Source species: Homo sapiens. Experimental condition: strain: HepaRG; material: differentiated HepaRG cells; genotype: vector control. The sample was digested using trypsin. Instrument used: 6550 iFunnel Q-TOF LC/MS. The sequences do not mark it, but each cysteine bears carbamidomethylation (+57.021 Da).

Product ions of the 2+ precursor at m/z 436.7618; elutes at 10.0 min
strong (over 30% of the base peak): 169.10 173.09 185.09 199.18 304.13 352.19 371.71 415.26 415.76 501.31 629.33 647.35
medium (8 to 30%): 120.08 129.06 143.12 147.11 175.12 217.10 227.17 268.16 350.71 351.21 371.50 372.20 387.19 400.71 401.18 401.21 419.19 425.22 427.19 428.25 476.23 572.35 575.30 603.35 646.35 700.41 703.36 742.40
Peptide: unidentified
Neutral mass: 871.509 Da